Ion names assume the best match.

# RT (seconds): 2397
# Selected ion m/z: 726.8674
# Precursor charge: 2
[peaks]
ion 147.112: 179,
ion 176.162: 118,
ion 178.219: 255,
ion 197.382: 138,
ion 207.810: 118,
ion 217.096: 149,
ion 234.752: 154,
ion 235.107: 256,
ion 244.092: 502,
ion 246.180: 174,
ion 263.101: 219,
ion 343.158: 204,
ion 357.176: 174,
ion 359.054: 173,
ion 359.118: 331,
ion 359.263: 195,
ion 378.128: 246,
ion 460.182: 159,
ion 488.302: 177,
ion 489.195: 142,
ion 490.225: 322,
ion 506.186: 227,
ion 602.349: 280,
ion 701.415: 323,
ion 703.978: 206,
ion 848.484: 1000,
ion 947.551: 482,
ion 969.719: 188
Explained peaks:
  147.112 y1 +K
  246.180 y2 +V
  359.263 y3 +I
  488.302 y4 +E
  602.349 y5 +N
  701.415 y6 +V
  848.484 y7 +F
  947.551 y8 +V
  263.101 b2 +FD
  378.128 b3 +D
  506.186 b5 +GA
  235.107 a2
  244.092 internal NE
  343.158 internal VNE
  357.176 internal NEI
  359.118 internal DDGA
  490.225 internal FVNE
Peptide: FDDGAVFVNEIVK
Match probability: 0.99
Calculated monoisotopic mass: 1451.7296 Da
Precursor error: -6.5 ppm
Share of listed intensity explained: 75%
Bonds covered: 10 of 12
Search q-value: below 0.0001
Protein match: Aldehyde dehydrogenase (Fjoh_4244, A5FC19)
Precursor neutral mass: 1451.720 Da
Residues whose order the peaks leave open: F1-D2, G4-A5

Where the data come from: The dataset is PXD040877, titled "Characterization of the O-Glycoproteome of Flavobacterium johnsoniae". Source organism: Flavobacterium johnsoniae UW101. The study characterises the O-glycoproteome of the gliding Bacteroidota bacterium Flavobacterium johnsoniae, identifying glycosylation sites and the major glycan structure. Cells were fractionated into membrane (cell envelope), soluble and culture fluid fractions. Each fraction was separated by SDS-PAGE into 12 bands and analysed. Sample details: strain: UW101; material: soluble fraction; extract: SDS-PAGE gel bands, trypsin digest. Proteolytic enzyme: trypsin. The instrument was Orbitrap Fusion Lumos.